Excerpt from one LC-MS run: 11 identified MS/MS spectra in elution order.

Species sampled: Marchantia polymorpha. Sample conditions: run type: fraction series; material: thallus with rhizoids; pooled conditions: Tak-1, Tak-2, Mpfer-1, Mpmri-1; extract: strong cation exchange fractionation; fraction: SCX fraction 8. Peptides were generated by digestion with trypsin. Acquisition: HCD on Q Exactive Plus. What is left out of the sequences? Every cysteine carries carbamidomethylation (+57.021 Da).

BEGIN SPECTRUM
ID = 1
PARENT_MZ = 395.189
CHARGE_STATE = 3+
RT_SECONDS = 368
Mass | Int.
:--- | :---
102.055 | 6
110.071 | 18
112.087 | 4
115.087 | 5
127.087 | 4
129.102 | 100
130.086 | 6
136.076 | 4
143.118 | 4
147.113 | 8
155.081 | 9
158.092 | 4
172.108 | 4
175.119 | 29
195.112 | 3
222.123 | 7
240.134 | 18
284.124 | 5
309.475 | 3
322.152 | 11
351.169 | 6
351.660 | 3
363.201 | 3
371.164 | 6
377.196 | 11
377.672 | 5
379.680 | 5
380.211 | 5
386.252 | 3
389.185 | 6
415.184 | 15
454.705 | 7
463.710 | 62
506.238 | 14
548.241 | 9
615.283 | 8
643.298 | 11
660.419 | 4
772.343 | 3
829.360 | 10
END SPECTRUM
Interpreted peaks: y(1) +R at 175.119 | y(3) +AM at 377.196 | y(4) +E at 506.238 | y(5) +H at 643.298 | y(5)^2 at 322.152 | y(6) +E at 772.343 | y(7) +G at 829.360 | y(7)^2 at 415.184 | y(8)^2 +P at 463.710 | y(8)^3 at 309.475 | y(1)-17 at 158.092 | y(6)-18^2 at 377.672 | y(8)-18^2 at 454.705 | b(2)-18 at 240.134 | a(1) at 102.055 | precursor-18^3 at 389.185 | PG-28 internal at 127.087 | PG internal at 155.081 | PGE internal at 284.124 | Imm-H at 110.071 | Imm-R-17 at 112.087
Suggested sequence: EKPGEHEAMR
ID confidence: confident
Calculated monoisotopic mass: 1182.5452 Da | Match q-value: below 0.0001 | Stretches of unproven order: E1-K2, A8-M9

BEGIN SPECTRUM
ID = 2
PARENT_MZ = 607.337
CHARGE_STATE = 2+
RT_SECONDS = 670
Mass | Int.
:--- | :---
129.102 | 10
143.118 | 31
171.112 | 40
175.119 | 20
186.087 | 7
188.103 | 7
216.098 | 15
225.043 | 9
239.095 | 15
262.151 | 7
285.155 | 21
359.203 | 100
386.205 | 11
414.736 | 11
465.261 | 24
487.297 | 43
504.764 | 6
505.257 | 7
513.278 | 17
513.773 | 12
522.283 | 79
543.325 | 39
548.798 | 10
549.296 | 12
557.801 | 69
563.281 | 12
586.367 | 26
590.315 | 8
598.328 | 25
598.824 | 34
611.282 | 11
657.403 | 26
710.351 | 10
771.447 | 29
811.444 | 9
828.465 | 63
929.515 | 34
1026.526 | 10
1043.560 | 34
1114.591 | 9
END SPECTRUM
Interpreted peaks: y(1) +R at 175.119 | y(2) +S at 262.151 | y(3) +P at 359.203 | y(4) +K at 487.297 | y(5) +V at 586.367 | y(6) +A at 657.403 | y(7) +N at 771.447 | y(8) +G at 828.465 | y(8)^2 at 414.736 | y(9) +T at 929.515 | y(9)^2 at 465.261 | y(10) +N at 1043.560 | y(10)^2 at 522.283 | y(11) +A at 1114.591 | y(11)^2 at 557.801 | b(2) +VA at 171.112 | b(3) +N at 285.155 | b(4) +T at 386.205 | y(8)-17 at 811.444 | y(10)-17 at 1026.526 | y(10)-18^2 at 513.278 | y(10)-17^2 at 513.773 | y(11)-18^2 at 548.798 | b(7)-17 at 611.282 | b(8)-17 at 710.351 | a(2) at 143.118 | precursor-18^2 at 598.328 | precursor-17^2 at 598.824 | AN internal at 186.087 | NT-28 internal at 188.103 | NT internal at 216.098 | y(11)-18^2 M+1 at 549.296
Suggested sequence: VANTGNAVKPSR
ID confidence: confident
Calculated monoisotopic mass: 1212.6575 Da | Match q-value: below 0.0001 | Stretches of unproven order: none

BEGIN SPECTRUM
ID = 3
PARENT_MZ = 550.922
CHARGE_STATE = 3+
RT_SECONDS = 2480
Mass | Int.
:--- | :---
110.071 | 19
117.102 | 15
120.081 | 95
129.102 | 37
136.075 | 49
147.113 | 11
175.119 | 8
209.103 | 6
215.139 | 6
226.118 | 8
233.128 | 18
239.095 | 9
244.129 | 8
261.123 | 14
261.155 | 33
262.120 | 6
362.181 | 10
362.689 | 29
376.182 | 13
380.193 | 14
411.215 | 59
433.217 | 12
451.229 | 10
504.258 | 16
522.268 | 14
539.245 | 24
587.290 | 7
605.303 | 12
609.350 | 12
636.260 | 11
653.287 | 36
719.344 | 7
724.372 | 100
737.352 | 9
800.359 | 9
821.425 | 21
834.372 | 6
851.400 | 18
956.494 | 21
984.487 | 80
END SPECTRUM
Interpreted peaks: y(1) +K at 147.113 | y(2) +N at 261.155 | y(3) +D at 376.182 | y(4) +Y at 539.245 | y(5) +N at 653.287 | y(6) +F at 800.359 | b(3) +ELH at 380.193 | b(4) +A at 451.229 | b(4)^2 at 226.118 | b(5) +A at 522.268 | b(7) +TN at 737.352 | b(8) +N at 851.400 | y(1)-18 at 129.102 | y(2)-17 at 244.129 | y(4)-18^2 at 261.123 | y(5)-17 at 636.260 | b(3)-18 at 362.181 | b(4)-18 at 433.217 | b(5)-18 at 504.258 | b(6)-18 at 605.303 | b(7)-18 at 719.344 | b(8)-17 at 834.372 | a(2) at 215.139 | HA internal at 209.103 | NF internal at 262.120 | Imm-H at 110.071 | Imm-F at 120.081 | Imm-Y at 136.075
Suggested sequence: ELHAATNNFNYDNK
ID confidence: confident
Calculated monoisotopic mass: 1649.7434 Da | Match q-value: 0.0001 | Stretches of unproven order: E1-H3, T6-N7

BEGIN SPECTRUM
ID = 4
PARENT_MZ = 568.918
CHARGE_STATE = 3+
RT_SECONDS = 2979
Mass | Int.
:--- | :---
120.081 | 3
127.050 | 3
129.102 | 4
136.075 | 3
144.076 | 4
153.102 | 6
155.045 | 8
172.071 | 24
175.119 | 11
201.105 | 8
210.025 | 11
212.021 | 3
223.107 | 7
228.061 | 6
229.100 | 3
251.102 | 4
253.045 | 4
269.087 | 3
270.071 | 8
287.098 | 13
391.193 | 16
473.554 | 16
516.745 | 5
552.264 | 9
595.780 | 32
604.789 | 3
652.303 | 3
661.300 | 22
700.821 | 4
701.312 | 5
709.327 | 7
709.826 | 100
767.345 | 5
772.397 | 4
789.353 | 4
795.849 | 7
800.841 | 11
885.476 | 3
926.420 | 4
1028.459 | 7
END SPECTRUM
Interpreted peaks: y(1) +R at 175.119 | y(3) +SE at 391.193 | y(6) +PWD at 789.353 | y(8)^2 +SR at 516.745 | y(9)^2 +A at 552.264 | y(10)^2 +S at 595.780 | y(11)^2 +M at 661.300 | y(12)^2 +P at 709.826 | y(12)^3 at 473.554 | y(13)^2 +D at 767.345 | y(14)^2 +G at 795.849 | b(2) +NG at 172.071 | b(3) +D at 287.098 | y(12)-18^2 at 700.821 | y(12)-17^2 at 701.312 | b(2)-17 at 155.045 | b(3)-18 at 269.087 | b(3)-17 at 270.071 | a(2) at 144.076 | PM-28 internal at 201.105 | PM internal at 229.100
Suggested sequence: NGDPMSASRPWDSER
ID confidence: confident
Calculated monoisotopic mass: 1703.7322 Da | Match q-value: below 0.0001 | Stretches of unproven order: S8-R9, P10-D12, S13-E14

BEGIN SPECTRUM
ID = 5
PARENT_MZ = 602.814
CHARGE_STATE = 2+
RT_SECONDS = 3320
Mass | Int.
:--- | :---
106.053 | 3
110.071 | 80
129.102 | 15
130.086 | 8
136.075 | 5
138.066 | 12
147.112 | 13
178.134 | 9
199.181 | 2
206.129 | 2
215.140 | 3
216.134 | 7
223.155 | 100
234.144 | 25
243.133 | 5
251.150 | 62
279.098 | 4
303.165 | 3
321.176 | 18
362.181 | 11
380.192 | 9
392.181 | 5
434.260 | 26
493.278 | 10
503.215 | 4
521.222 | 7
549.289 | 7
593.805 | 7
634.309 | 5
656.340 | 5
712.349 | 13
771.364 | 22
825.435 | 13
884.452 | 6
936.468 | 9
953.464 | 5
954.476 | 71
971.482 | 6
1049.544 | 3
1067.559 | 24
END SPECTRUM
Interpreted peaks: y(1) +K at 147.112 | y(2) +S at 234.144 | y(3) +S at 321.176 | y(4) +L at 434.260 | y(5) +D at 549.289 | y(6) +Y at 712.349 | y(7) +I at 825.435 | y(8) +E at 954.476 | y(9) +I at 1067.559 | b(2) +HI at 251.150 | b(3) +E at 380.192 | b(4) +I at 493.278 | b(5) +Y at 656.340 | b(6) +D at 771.364 | b(7) +L at 884.452 | b(8) +S at 971.482 | y(1)-18 at 129.102 | y(1)-17 at 130.086 | y(2)-18 at 216.134 | y(3)-18 at 303.165 | y(8)-18 at 936.468 | y(9)-18 at 1049.544 | b(3)-18 at 362.181 | b(8)-18 at 953.464 | a(2) at 223.155 | precursor-18^2 at 593.805 | IE-28 internal at 215.140 | IE internal at 243.133 | YD internal at 279.098 | IYD internal at 392.181 | EIYD internal at 521.222 | Imm-H at 110.071 | Imm-Y at 136.075
Suggested sequence: HIEIYDLSSK
ID confidence: confident
Calculated monoisotopic mass: 1203.6136 Da | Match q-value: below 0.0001 | Stretches of unproven order: none

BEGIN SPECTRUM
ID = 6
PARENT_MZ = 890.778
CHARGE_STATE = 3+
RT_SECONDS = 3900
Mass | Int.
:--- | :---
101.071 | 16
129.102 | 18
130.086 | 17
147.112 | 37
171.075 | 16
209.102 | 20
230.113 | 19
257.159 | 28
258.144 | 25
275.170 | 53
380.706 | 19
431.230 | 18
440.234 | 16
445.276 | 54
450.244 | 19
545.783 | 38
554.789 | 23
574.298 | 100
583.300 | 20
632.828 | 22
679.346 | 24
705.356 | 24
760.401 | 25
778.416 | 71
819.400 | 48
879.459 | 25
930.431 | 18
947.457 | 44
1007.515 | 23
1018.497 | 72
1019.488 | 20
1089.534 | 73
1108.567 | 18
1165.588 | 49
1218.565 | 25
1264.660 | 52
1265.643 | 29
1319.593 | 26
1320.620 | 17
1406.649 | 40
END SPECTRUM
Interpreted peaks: y(1) +K at 147.112 | y(2) +Q at 275.170 | y(4) +GI at 445.276 | y(6) +ME at 705.356 | y(7) +N at 819.400 | y(8) +Q at 947.457 | y(9) +A at 1018.497 | y(10) +A at 1089.534 | y(11) +E at 1218.565 | y(13) +ST at 1406.649 | b(2) +HA at 209.102 | b(4) +LQ at 450.244 | b(6) +QT at 679.346 | b(7) +V at 778.416 | b(8) +T at 879.459 | b(8)^2 at 440.234 | b(9) +Q at 1007.515 | b(10) +T at 1108.567 | b(10)^2 at 554.789 | b(11) +G at 1165.588 | b(11)^2 at 583.300 | b(12) +V at 1264.660 | b(12)^2 at 632.828 | y(1)-18 at 129.102 | y(1)-17 at 130.086 | y(2)-18 at 257.159 | y(2)-17 at 258.144 | y(8)-17 at 930.431 | b(7)-18 at 760.401 | b(7)-18^2 at 380.706 | b(8)-18^2 at 431.230 | b(10)-18^2 at 545.783 | b(11)-18^2 at 574.298 | QT internal at 230.113 | Imm-Q at 101.071
Suggested sequence: HALQQTVTQTGVSTEAAQNMEGIQK
ID confidence: confident
Calculated monoisotopic mass: 2669.3079 Da | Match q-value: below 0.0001 | Stretches of unproven order: H1-A2, L3-Q4, Q5-T6, S13-T14, M20-E21, G22-I23

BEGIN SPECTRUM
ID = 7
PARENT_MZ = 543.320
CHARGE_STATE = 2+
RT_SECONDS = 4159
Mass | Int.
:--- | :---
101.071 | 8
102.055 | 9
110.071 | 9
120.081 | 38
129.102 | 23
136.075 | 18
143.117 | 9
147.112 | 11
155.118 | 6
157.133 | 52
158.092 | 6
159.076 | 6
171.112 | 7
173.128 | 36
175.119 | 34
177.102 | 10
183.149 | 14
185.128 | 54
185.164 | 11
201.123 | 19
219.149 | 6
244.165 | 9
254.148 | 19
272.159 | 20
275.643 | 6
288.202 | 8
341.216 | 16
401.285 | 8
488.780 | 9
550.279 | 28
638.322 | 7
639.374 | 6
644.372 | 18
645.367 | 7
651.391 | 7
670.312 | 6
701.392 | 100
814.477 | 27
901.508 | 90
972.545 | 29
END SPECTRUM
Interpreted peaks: y(1) +R at 175.119 | y(2) +L at 288.202 | y(3) +I at 401.285 | y(5) +NE at 644.372 | y(6) +G at 701.392 | y(7) +L at 814.477 | y(8) +S at 901.508 | y(9) +A at 972.545 | b(2) +LA at 185.128 | b(3) +S at 272.159 | y(1)-17 at 158.092 | b(3)-18 at 254.148 | a(2) at 157.133 | a(3) at 244.165 | LG-28 internal at 143.117 | AS internal at 159.076 | LG internal at 171.112 | SL-28 internal at 173.128 | SL internal at 201.123 | Imm-E at 102.055
Suggested sequence: LASLGNEILR
ID confidence: confident
Calculated monoisotopic mass: 1084.6241 Da | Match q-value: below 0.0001 | Stretches of unproven order: N6-E7

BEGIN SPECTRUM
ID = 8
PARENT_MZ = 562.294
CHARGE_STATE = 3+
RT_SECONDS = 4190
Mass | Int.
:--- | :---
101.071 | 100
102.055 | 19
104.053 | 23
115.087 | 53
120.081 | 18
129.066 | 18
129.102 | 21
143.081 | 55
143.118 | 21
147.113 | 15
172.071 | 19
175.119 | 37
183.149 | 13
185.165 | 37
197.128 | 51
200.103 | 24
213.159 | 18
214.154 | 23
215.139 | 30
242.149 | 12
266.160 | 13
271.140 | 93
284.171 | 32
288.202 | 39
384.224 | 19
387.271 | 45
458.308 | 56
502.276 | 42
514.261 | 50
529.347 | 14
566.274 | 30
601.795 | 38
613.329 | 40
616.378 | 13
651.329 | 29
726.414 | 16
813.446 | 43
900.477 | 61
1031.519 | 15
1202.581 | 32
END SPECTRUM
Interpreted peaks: y(1) +K at 147.113 | y(2) +H at 284.171 | y(4) +TE at 514.261 | y(5) +V at 613.329 | y(6) +L at 726.414 | y(7) +S at 813.446 | y(8) +S at 900.477 | y(9) +M at 1031.519 | y(11) +GN at 1202.581 | y(11)^2 at 601.795 | y(12)^2 +V at 651.329 | b(2) +AA at 143.081 | b(3) +Q at 271.140 | b(4) +I at 384.224 | y(1)-18 at 129.102 | y(2)-18 at 266.160 | a(2) at 115.087 | GN internal at 172.071 | IV-28 internal at 185.165 | AQ internal at 200.103 | IV internal at 213.159 | QI-28 internal at 214.154 | QI internal at 242.149 | Imm-Q at 101.071 | Imm-E at 102.055 | Imm-M at 104.053
Suggested sequence: AAQIVGNMSSLVTEHK
ID confidence: confident
Calculated monoisotopic mass: 1683.8614 Da | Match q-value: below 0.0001 | Stretches of unproven order: G6-N7, T13-E14

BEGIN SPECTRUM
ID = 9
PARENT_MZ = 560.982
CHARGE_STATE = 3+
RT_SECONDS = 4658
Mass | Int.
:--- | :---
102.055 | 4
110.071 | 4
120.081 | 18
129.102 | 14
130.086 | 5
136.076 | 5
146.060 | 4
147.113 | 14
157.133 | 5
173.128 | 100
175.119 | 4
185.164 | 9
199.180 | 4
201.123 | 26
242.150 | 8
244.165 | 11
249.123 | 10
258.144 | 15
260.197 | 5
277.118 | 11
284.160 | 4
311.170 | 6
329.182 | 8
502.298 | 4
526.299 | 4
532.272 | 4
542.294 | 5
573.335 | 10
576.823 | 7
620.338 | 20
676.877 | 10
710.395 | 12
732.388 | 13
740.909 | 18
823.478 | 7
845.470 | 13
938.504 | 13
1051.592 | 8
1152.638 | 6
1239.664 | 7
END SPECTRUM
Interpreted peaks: y(1) +K at 147.113 | y(2) +L at 260.197 | y(4) +NQ at 502.298 | y(5) +A at 573.335 | y(6) +H at 710.395 | y(7) +L at 823.478 | y(8) +D at 938.504 | y(9) +L at 1051.592 | y(9)^2 at 526.299 | y(10) +T at 1152.638 | y(10)^2 at 576.823 | y(11) +S at 1239.664 | y(11)^2 at 620.338 | y(12)^2 +L at 676.877 | y(14)^2 +GA at 740.909 | b(2) +SL at 201.123 | b(3) +G at 258.144 | b(4) +A at 329.182 | y(1)-18 at 129.102 | y(1)-17 at 130.086 | y(14)-17^2 at 732.388 | b(4)-18 at 311.170 | a(2) at 173.128 | QL internal at 242.150 | Imm-H at 110.071
Suggested sequence: SLGALSTLDLHANQLK
ID confidence: confident
Calculated monoisotopic mass: 1679.9206 Da | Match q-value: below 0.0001 | Stretches of unproven order: S1-L2, N13-Q14

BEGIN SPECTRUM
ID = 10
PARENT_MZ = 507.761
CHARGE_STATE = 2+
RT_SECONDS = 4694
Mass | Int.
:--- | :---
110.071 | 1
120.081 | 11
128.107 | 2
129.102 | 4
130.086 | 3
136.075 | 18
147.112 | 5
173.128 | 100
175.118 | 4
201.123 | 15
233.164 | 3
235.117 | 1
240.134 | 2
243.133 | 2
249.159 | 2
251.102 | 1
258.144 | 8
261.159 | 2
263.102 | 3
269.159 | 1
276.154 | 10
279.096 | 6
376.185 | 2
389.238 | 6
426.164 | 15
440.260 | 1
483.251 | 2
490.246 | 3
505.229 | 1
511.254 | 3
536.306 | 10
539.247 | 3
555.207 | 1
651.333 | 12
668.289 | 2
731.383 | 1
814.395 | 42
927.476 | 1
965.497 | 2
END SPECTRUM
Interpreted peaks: y(1) +K at 147.112 | y(2) +E at 276.154 | y(3) +I at 389.238 | y(4) +F at 536.306 | y(5) +D at 651.333 | y(6) +Y at 814.395 | y(7) +L at 927.476 | b(2) +SL at 201.123 | y(1)-18 at 129.102 | y(1)-17 at 130.086 | y(2)-18 at 258.144 | a(2) at 173.128 | FI-28 internal at 233.164 | IE internal at 243.133 | YD-28 internal at 251.102 | FI internal at 261.159 | DF internal at 263.102 | YD internal at 279.096 | DFI internal at 376.185 | YDF internal at 426.164 | DFIE internal at 505.229 | LYDF internal at 539.247 | Imm-F at 120.081 | Imm-Y at 136.075
Suggested sequence: SLYDFIEK
ID confidence: confident
Calculated monoisotopic mass: 1013.5070 Da | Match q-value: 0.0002 | Source protein: L-threonate dehydrogenase (AXG93_4888s1040, A0A176VKK1) | Position in protein: 572-579 | Stretches of unproven order: none

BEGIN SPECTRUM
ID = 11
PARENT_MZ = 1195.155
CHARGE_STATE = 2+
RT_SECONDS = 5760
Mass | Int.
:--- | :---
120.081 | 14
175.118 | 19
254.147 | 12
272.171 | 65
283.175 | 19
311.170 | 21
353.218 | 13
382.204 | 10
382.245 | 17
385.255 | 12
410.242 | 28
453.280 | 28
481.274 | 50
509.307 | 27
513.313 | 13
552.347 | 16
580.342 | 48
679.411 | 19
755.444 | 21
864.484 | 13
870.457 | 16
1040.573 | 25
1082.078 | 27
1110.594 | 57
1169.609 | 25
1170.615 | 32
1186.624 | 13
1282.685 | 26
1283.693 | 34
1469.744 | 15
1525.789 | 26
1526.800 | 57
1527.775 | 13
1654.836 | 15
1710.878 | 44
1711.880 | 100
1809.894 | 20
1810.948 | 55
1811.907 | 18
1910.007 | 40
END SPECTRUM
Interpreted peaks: y(1) +R at 175.118 | y(2) +P at 272.171 | y(3) +I at 385.255 | y(4) +Q at 513.313 | y(6) +LE at 755.444 | y(7) +D at 870.457 | y(9) +GL at 1040.573 | y(10) +E at 1169.609 | y(11) +I at 1282.685 | y(13) +GW at 1525.789 | y(15) +GQ at 1710.878 | b(5) at 382.204 | b(6) +V at 481.274 | b(7) +V at 580.342 | b(8) +V at 679.411 | b(10) +GQ at 864.484 | a(6) at 453.280 | a(7) at 552.347 | precursor-17^2 at 1186.624 | VGP internal at 254.147 | VGPG internal at 311.170 | PGVV internal at 353.218 | PGVVVG internal at 509.307 | y(10) M+1 at 1170.615 | y(11) M+1 at 1283.693
Suggested sequence: AVGPGVVVGQGWIEGLDLEQIPR
ID confidence: probable
Calculated monoisotopic mass: 2388.2801 Da | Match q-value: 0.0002 | Source protein: Uncharacterized protein (Mp_5g18970, A0AAF6BJX1) | Position in protein: 322-344 | Stretches of unproven order: A1-G5, G9-Q10, G11-W12, G15-L16, L18-E19